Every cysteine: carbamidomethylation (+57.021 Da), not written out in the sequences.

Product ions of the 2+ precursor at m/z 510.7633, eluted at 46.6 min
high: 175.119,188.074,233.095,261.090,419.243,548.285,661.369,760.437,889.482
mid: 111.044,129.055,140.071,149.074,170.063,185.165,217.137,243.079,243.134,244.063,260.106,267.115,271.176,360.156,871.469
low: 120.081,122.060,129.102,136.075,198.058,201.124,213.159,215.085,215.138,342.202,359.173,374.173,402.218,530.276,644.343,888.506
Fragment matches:
mz,ion
175.119,y1
419.243,y3
548.285,y4
661.369,y5
760.437,y6
889.482,y7
261.090,b2
360.156,b3
271.176,y2-NH3
402.218,y3-NH3
530.276,y4-H2O
644.343,y5-NH3
871.469,y7-H2O
243.079,b2-H2O
244.063,b2-NH3
233.095,a2
185.165,internal-VL-CO
213.159,internal-VL
215.138,internal-LE-CO
243.134,internal-LE
342.202,internal-Q(deam)VL
374.173,internal-LEM
Candidate peptides: {"MQ(deam)VLEMIR": "99%"}
Molecular formula: C43H77N11O13S2
Theoretical neutral mass: 1019.5144 Da
Error: -2.3 ppm
Intensity explained: 79%
Backbone bonds with an ion: 6 of 7
From protein: Factor associated with metabolism and energy (CCDC198, Q9NVL8)
Neutral mass: 1019.512 Da

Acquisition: Species of origin: Homo sapiens. The peptides result from digestion with trypsin. The fragments were produced by HCD.